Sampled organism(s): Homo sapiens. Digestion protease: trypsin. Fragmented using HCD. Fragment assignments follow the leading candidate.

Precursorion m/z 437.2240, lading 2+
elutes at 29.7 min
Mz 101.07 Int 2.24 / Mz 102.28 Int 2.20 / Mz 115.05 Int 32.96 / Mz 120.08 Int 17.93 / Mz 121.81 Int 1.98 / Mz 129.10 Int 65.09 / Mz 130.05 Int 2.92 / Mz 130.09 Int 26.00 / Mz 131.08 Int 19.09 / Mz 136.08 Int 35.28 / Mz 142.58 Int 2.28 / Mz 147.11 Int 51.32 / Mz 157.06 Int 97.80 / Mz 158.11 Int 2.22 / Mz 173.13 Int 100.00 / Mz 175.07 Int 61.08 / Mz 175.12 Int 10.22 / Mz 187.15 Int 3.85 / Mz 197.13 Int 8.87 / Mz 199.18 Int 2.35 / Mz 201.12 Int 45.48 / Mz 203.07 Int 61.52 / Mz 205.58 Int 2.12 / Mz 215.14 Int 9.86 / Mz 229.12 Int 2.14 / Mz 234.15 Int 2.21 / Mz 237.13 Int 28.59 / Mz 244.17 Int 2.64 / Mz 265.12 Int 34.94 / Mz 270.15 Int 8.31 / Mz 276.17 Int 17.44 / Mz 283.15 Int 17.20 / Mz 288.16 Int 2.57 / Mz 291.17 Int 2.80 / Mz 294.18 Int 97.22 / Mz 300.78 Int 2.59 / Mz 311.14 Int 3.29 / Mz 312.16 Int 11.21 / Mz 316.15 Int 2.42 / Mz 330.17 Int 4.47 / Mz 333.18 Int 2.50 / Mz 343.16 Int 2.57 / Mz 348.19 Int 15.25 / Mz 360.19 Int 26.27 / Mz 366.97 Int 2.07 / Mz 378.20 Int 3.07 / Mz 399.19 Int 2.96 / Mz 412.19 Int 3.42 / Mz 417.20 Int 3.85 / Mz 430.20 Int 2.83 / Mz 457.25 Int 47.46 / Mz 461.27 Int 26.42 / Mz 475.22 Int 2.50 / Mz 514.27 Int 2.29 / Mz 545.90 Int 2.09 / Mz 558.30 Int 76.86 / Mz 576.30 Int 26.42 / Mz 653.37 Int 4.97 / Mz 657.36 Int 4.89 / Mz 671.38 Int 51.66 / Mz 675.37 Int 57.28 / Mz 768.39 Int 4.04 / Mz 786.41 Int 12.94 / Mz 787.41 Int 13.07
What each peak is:
147.11,y1
294.18,y2
457.25,y3
558.30,y4
671.38,y5
786.41,y6
203.07,b2
316.15,b3
417.20,b4
129.10,y1-H2O
130.09,y1-NH3
276.17,y2-H2O
653.37,y5-H2O
768.39,y6-H2O
399.19,b4-H2O
175.07,a2
288.16,a3
187.15,internal IT-CO
197.13,internal IT-H2O
201.12,internal DI-CO
215.14,internal IT
229.12,internal DI
237.13,internal TY-CO
265.12,internal TY
283.15,internal YF-CO
311.14,internal YF
312.16,internal DIT-H2O
330.17,internal DIT
360.19,internal ITY-H2O
378.20,internal ITY
412.19,internal TYF
120.08,F immonium
136.08,Y immonium
787.41,y6 M+1
Suggested sequence: SDITYFK (prob. 99%)
Calculated monoisotopic mass: 872.4280 Da | Bond coverage: 6 of 6 | Protein: Grainyhead-like protein 2 homolog (GRHL2, Q6ISB3) | Protein's organism: Homo sapiens | Order not fixed by the main ion series: none